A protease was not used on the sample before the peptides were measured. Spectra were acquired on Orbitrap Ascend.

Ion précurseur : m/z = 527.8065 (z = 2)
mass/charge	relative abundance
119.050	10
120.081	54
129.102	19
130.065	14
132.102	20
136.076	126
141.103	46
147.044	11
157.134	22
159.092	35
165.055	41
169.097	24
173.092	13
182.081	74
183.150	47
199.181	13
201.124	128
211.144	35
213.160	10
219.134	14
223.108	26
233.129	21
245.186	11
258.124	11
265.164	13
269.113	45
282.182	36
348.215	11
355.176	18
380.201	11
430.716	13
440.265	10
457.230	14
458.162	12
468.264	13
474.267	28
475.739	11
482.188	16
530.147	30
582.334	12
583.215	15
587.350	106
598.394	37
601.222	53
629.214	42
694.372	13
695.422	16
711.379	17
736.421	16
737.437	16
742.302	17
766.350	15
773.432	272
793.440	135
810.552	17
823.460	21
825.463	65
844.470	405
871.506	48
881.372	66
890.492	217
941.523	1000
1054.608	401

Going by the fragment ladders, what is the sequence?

The precursor has m/z 527.8065 and charge 2+, which gives a neutral mass of 1053.598 Da.

The y series is read from the C-terminus and starts from water plus a proton (19.018):
y1 132.102: +113.084 = L/I
y(n) 474.267: +342.165 = possibly R + W
y(n) 587.350: +113.083 = L/I
y(n) 773.432: +186.082 = W
y(n) 844.470: +71.038 = A
y(n) 941.523: +97.053 = P
Going from the last y ion to the whole peptide (MH+): 113.08 = L/I

b-ion series, N-terminus onward, starting at 1.007 (a proton):
b2 211.144: +210.137 = possibly L/I + P
b3 282.182: +71.038 = A
b4 468.264: +186.082 = W

Combined: LPAWL<342.165>L. These steps give only the mass of each gap. I and L are not distinguished.

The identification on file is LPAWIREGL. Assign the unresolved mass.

342.165: REG, 342.165 by calculation
Calculated mass 1053.597 Da; observed 1053.598 Da.

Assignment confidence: 0.99
Assigned peaks: 132.10 y1, 141.10 int PA-CO, 159.09 imm(W), 169.10 int PA, 183.15 a2, 211.14 b2, 258.12 int AW, 282.18 b3, 355.18 int PAW, 440.27 a4, 468.26 b4, 474.27 y4, 587.35 y5, 773.43 y6, 844.47 y7, 941.52 y8, 1054.61 parent